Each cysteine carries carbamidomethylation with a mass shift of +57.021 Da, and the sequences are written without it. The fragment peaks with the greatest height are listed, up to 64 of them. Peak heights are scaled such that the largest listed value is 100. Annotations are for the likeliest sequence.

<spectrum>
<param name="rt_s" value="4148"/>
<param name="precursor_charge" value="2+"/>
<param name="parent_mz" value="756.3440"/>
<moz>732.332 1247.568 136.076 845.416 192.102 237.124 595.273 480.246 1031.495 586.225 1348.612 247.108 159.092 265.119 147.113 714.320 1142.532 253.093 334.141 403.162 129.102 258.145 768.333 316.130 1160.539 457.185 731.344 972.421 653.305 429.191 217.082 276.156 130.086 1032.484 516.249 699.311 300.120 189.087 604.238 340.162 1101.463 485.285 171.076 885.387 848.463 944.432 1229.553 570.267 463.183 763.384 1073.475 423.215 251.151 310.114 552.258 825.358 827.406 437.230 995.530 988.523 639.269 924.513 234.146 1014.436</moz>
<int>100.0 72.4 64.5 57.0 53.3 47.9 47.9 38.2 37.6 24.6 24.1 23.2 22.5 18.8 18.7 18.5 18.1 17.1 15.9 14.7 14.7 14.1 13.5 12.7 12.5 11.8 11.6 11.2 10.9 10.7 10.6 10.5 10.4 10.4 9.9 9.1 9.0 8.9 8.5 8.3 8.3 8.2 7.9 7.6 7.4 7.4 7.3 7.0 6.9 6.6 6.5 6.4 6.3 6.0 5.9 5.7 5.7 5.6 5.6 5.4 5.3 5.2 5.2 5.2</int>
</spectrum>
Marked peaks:
- y1, 147.113
- y2, 276.156
- y4, 480.246
- y5, 595.273
- y6, 732.332
- y7, 845.416
- y7²⁺, 423.215
- y8, 1031.495
- y8²⁺, 516.249
- y9, 1160.539
- y10, 1247.568
- y11, 1348.612
- b2, 265.119
- y1-H2O, 129.102
- y1-NH3, 130.086
- y2-H2O, 258.145
- y6-H2O, 714.320
- y7-H2O, 827.406
- y9-H2O, 1142.532
- y10-H2O, 1229.553
- b2-H2O, 247.108
- b3-H2O, 334.141
- b4-H2O, 463.183
- b8-H2O, 1014.436
- a2, 237.124
- TS-H2O internal, 171.076
- TS internal, 189.087
- SE internal, 217.082
- LH internal, 251.151
- HD internal, 253.093
- HDG internal, 310.114
- EW internal, 316.130
- SEW internal, 403.162
- WLH internal, 437.230
- HDGF internal, 457.185
- WLHD internal, 552.258
- immonium Y, 136.076
- immonium W, 159.092
Candidate peptides:
1. YTSEWLHDGFEK [99%]
Modified residues: none; Molecular formula: C70H94N16O22; Precursor mass error: +0.4 ppm; Cleavages seen: 10 of 11; Residues whose order the peaks leave open: G9-F10

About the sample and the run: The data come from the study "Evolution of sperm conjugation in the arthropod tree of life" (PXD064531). The enzyme used for digestion was trypsin. Instrument of acquisition: Orbitrap Fusion Lumos.